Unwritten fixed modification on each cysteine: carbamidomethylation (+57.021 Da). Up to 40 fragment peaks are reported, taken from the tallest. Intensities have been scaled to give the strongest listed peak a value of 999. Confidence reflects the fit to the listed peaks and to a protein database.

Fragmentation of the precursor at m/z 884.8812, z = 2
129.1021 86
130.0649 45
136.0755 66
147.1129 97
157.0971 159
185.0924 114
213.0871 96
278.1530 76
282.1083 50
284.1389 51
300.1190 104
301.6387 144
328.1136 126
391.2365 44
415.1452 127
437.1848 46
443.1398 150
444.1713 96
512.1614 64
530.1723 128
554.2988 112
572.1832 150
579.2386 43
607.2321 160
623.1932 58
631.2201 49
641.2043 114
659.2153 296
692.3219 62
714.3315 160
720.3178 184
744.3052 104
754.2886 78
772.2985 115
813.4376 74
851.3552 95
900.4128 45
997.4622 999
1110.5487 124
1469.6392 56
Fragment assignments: {"147.1129": "y_1+", "278.1530": "y_2+", "391.2365": "y_3+", "554.2988": "y_4+", "714.3315": "y_5+", "900.4128": "y_6+", "997.4622": "y_7+", "1110.5487": "y_8+", "1469.6392": "y_11+", "185.0924": "b_2+", "300.1190": "b_3+", "415.1452": "b_4+", "530.1723": "b_5+", "659.2153": "b_6+", "772.2985": "b_7+", "129.1021": "y_1-H2O+", "282.1083": "b_3-H2O+", "512.1614": "b_5-H2O+", "641.2043": "b_6-H2O+", "754.2886": "b_7-H2O+", "157.0971": "a_2+", "631.2201": "a_6+", "744.3052": "a_7+", "213.0871": "internal PD", "284.1389": "internal PW", "328.1136": "internal PDD", "437.1848": "internal CYL", "443.1398": "internal PDDD", "444.1713": "internal PWC", "572.1832": "internal PDDDE", "607.2321": "internal PWCY", "720.3178": "internal PWCYL", "851.3552": "internal PWCYLM", "136.0755": "immonium Y"}
Best hit: SPDDDEIPWCYLMK - confident, 99%
Modified residues: only the fixed ones; Molecular formula: C78H113N17O26S2; Calculated mass: 1767.7484 Da; Share of listed intensity explained: 91%; Observed mass: 1767.748 Da

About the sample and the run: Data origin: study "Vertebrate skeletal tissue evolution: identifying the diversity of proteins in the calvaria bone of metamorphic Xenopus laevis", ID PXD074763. The sample was obtained from Xenopus laevis. Conditions of this sample: material: calvaria bone (frontoparietal); time: stage NF60 (metamorphic tadpole). Digestion protease: trypsin. Instrument: Q Exactive HF-X, HCD.